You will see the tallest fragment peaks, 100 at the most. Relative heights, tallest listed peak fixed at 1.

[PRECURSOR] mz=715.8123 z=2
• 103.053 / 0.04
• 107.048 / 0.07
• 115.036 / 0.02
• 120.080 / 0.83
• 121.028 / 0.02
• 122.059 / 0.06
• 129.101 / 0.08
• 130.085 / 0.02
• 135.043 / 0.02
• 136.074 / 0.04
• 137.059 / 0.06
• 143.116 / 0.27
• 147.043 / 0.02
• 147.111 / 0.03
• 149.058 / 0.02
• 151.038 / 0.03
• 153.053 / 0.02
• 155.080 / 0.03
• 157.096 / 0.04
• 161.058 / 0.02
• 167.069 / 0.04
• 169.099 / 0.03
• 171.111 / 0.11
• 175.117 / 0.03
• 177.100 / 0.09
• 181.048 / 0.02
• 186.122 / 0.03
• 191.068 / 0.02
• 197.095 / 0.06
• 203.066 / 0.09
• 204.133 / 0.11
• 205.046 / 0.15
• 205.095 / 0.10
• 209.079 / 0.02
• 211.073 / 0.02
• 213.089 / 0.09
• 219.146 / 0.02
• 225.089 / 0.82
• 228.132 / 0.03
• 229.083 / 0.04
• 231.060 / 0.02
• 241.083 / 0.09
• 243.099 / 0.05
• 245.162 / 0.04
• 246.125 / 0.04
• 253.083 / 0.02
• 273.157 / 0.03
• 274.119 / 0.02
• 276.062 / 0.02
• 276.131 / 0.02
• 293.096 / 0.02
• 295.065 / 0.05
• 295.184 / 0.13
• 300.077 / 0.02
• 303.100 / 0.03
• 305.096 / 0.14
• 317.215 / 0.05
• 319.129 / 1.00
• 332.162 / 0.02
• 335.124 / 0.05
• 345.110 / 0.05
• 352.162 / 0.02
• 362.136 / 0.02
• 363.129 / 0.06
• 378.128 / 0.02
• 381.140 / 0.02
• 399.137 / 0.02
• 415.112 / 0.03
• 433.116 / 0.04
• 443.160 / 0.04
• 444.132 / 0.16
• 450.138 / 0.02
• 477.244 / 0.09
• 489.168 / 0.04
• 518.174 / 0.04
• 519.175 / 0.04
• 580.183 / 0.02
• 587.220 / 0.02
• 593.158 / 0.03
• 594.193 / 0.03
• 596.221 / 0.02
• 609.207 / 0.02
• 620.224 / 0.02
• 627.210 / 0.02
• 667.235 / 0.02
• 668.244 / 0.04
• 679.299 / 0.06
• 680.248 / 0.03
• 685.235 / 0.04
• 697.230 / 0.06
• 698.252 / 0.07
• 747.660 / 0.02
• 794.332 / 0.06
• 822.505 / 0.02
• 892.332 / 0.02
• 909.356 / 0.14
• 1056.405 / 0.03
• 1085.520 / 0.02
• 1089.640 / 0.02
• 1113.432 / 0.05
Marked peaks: 120.080 = imm. F, 129.101 = y(1)-H2O, 130.085 = y(1)-NH3, 143.116 = a(2), 147.111 = y(1), 171.111 = b(2), 186.122 = y(2)-H2O, 204.133 = y(2), 317.215 = y(3), 352.162 = internal FGF, 378.128 = internal FN[+0.9840]D, 433.116 = internal N[+0.9840]DSD, 477.244 = y(4), 679.299 = y(6), 794.332 = y(7), 892.332 = y(8)-NH3, 909.356 = y(8), 1056.405 = y(9), 1113.432 = y(10)
First choice: AVFGFN[+0.9840]DSDC[+57.0215]IGK [high, 95%]
Modified residues: deamidation on N6 and carbamidomethylation on C10
Calculated mass: 1429.6184 Da
Mass error: -5.8 ppm
Matched intensity: 29%
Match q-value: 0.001
Precursor neutral mass: 1429.610 Da
Order not shown by the fragments: A1-V2, S8-D9

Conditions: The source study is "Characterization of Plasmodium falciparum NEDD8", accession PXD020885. Sample: Saccharomyces cerevisiae. The sample: strain: BY4741; material: anti-HA immunoprecipitate of cell lysate; genotype: wild type; treatment: anti-HA immunoprecipitation; medium: YPD; extract: in-gel tryptic digest. Cleaved with trypsin. Recorded with HCD fragmentation (instrument: Q Exactive HF).